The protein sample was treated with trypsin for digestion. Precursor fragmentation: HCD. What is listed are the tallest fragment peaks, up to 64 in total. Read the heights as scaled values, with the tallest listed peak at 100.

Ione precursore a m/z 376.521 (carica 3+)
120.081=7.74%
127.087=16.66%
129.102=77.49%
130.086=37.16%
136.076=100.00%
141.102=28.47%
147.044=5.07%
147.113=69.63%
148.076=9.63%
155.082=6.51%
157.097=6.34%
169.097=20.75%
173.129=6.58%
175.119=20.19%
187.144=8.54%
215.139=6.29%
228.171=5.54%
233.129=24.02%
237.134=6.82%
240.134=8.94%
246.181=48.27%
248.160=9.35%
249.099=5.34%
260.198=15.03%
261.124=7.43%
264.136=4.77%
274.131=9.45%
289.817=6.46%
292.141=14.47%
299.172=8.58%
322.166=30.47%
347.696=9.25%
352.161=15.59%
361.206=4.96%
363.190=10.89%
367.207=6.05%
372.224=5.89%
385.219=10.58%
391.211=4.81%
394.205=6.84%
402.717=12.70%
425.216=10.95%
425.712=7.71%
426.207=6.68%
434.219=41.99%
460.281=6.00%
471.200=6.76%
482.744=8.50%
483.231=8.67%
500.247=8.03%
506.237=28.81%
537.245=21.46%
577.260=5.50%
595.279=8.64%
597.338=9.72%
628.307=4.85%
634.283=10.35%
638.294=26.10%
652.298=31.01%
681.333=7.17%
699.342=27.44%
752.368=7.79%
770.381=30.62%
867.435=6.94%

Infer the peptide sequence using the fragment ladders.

Precursor: m/z 376.521; charge: 3+; neutral mass: 1126.541 Da.

From a start of water plus a proton (19.018), the y ions read from the C-terminal end:
y1 147.113: +128.095 = K
y2 248.160: +101.047 = T
y3 385.219: +137.059 = H
y? 699.342: +314.123 = a gap that could be Q + W
y? 770.381: +71.039 = A
y? 867.435: +97.054 = P
MH+ - last y ion: 260.11 = a gap that could be L/I + M(+15.99), or P + Y

From the N-terminus, the b series, with one proton (1.007) as its origin:
b2 261.124: +260.117 = a gap that could be L/I + M(+15.99), or P + Y
b? 500.247: +239.123 = an unread stretch
b? 628.307: +128.060 = Q

Between the cleavages of b 500.247 and y 699.342, by the precursor mass: 71.03 = A
Between the cleavages of b 628.307 and y 385.219, by the precursor mass: 115.03 = D

So far the sequence reads [260.117]PAAQDHTK, with masses in place of the unread parts.

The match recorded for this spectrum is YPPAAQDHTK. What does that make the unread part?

YP weighs 260.116, for the gap of 260.117.
Its calculated mass is 1126.541 Da, and the precursor gives 1126.541.

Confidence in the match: 99%
Explained peaks: 147.113 y1; 248.160 y2; 385.219 y3; 699.342 y6; 770.381 y7; 867.435 y8; 434.219 y8 2+; 289.817 y8 3+; 482.744 y9 2+; 322.166 y9 3+; 261.124 b2; 500.247 b5; 628.307 b6; 129.102 y1-H2O; 130.086 y1-NH3; 367.207 y3-H2O; 681.333 y6-H2O; 752.368 y7-H2O; 425.216 y8-H2O 2+; 233.129 a2; 141.102 internal PA-CO; 169.097 internal PA; 240.134 internal PAA; 136.076 Imm-Y